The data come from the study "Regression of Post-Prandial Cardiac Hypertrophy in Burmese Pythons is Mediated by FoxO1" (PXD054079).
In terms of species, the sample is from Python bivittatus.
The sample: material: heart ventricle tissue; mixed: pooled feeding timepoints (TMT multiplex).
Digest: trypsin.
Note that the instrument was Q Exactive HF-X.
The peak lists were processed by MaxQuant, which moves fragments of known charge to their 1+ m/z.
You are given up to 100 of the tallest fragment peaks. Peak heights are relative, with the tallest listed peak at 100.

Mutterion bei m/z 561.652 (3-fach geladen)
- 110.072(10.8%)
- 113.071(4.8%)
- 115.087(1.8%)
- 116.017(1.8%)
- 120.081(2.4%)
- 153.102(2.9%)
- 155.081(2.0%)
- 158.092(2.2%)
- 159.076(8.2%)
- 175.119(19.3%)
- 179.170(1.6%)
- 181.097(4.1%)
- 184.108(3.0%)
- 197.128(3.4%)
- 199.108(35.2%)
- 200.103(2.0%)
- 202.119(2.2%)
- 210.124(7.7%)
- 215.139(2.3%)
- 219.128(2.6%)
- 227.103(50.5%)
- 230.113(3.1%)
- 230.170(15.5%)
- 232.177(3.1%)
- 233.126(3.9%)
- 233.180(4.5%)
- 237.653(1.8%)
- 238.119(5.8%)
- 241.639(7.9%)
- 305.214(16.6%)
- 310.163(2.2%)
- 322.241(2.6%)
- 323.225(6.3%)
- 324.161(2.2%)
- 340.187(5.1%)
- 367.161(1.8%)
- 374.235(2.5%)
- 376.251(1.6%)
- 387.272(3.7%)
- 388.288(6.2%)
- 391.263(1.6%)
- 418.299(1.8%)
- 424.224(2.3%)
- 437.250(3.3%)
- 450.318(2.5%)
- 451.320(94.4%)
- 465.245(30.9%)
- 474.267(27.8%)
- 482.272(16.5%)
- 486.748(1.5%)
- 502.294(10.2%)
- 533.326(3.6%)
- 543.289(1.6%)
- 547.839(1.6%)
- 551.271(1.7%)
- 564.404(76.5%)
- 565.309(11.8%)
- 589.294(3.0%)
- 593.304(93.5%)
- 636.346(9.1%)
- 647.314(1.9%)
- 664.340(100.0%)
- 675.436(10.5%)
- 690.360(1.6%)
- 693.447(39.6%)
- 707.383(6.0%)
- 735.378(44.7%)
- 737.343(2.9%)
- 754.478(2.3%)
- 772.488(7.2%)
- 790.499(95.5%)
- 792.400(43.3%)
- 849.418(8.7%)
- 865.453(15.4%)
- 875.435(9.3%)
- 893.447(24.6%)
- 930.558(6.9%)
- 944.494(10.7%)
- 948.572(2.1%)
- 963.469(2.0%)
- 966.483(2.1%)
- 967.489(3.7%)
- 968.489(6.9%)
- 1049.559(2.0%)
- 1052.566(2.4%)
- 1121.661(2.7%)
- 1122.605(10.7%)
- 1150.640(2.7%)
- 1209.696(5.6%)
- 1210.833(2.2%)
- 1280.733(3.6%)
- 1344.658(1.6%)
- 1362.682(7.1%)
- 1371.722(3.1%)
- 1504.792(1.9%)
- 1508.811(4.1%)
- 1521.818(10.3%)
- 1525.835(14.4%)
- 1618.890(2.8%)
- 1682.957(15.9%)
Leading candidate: (+304.21)-C(+57.02)QAAGTPEIK(+304.21)
P(correct): 99%
Modifications: a TMTpro tag on the N-terminus, carbamidomethylation on C1 and a TMTpro tag on K10
Matched intensity: 71%
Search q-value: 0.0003
Protein match: Titin (TTN, A0A9F5I8Y1)
Residues: 6592-6601
Neutral mass: 1681.934 Da
Peak labels:
int(GT): 159.076
int(TP-H2O): 181.097
int(TP): 199.108
int(QA): 200.103
int(PE): 227.103
int(AGT): 230.113
cleaved tag: 305.214
int(PEI): 340.187
a1: 437.250
y1: 451.320
b1: 465.245
y2: 564.404
a2: 565.309
b2: 593.304
a3: 636.346
b3-NH3: 647.314
b3: 664.340
y3-H2O: 675.436
y3: 693.447
a4: 707.383
b4: 735.378
y4-H2O: 772.488
y4: 790.499
b5: 792.400
a6: 865.453
b6-H2O: 875.435
b6: 893.447
y6-H2O: 930.558
y6: 948.572